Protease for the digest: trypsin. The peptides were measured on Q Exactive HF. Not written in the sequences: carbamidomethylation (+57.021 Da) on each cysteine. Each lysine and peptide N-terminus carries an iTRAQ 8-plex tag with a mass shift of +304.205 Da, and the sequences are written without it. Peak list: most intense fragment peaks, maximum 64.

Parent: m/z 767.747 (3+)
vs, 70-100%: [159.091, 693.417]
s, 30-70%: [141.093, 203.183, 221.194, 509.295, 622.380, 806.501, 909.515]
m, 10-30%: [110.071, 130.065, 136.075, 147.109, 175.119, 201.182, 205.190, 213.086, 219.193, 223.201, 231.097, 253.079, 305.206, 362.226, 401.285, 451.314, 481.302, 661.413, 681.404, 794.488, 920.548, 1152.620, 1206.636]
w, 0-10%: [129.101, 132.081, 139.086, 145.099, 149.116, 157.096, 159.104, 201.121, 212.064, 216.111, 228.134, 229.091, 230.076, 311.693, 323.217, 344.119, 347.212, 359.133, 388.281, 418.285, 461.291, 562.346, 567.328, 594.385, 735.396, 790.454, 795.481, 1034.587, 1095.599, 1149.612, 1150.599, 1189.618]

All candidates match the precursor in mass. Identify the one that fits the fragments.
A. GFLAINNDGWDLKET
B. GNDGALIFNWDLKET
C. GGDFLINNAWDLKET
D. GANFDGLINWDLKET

Candidate A, GFLAINNDGWDLKET. For the b and y ions, the match counts are 13 for A, 6 for B, 5 for C and 5 for D.

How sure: 99%
Labelled peaks: y3 = 681.404; y4 = 794.488; y5 = 909.515; y6 = 1095.599; y7 = 1152.620; b2 = 509.295; b3 = 622.380; b4 = 693.417; b5 = 806.501; b6 = 920.548; b7 = 1034.587; b8 = 1149.612; b9 = 1206.636; y2-18 = 231.097; b9-17 = 1189.618; a2 = 481.302; a3 = 594.385; internal IN = 228.134; internal NN = 229.091; internal ND = 230.076; internal NND = 344.119; internal DGW = 359.133; internal KE = 562.346; internal DLK = 661.413; internal DLKE = 790.454; imm W = 159.091